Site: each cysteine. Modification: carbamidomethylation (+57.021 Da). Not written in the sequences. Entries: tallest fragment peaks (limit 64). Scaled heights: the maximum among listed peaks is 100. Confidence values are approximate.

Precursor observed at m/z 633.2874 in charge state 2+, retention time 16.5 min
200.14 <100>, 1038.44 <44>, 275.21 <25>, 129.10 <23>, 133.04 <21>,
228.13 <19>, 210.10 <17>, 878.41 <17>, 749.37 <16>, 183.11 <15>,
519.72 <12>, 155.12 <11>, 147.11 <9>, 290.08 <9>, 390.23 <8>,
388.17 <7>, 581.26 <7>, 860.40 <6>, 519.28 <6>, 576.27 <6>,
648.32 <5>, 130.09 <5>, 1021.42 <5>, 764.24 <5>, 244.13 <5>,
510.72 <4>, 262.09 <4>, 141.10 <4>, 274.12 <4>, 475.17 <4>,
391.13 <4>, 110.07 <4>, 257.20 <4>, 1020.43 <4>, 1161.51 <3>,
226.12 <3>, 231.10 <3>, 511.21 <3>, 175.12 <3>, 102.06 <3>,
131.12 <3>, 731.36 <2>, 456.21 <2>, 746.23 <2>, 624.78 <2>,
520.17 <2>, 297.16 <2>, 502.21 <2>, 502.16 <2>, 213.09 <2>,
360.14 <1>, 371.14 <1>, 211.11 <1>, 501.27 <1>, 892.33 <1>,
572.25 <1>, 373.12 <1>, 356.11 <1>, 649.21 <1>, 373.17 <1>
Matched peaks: [(147.11, "y1"), (275.21, "y2"), (390.23, "y3"), (519.28, "y4"), (648.32, "y5"), (749.37, "y6"), (878.41, "y7"), (1038.44, "y8"), (519.72, "y8(2+)"), (576.27, "y9(2+)"), (228.13, "b2"), (388.17, "b3"), (129.10, "y1-H2O"), (130.09, "y1-NH3"), (257.20, "y2-H2O"), (501.27, "y4-H2O"), (731.36, "y6-H2O"), (860.40, "y7-H2O"), (1020.43, "y8-H2O"), (1021.42, "y8-NH3"), (510.72, "y8-H2O(2+)"), (511.21, "y8-NH3(2+)"), (211.11, "b2-NH3"), (371.14, "b3-NH3"), (200.14, "a2"), (624.78, "p-NH3(2+)"), (213.09, "ET-H2O internal"), (231.10, "ET internal"), (244.13, "DK internal"), (262.09, "CE-CO internal"), (274.12, "LC internal"), (290.08, "CE internal"), (360.14, "ETE internal"), (373.12, "CET-H2O internal"), (373.17, "EDK internal"), (391.13, "CET internal"), (475.17, "TEED internal"), (520.17, "CETE internal"), (102.06, "imm(E)"), (133.04, "imm(C(cam))")]
Match: NLCETEEDKK [99%]
Mods: only the fixed ones; Theoretical neutral mass: 1264.5605 Da; Mass error: -0.2 ppm; Intensity explained: 82%; Bonds covered: 9 of 9; Stretches of unproven order: none

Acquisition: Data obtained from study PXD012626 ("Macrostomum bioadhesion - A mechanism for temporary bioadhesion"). The sample was sourced from Macrostomum lignano. Experimental condition: strain: DV1; material: tail tissue; extract: deglycosylated. enzyme=trypsin. The measurements used Q Exactive as the mass spectrometer and HCD for fragmentation.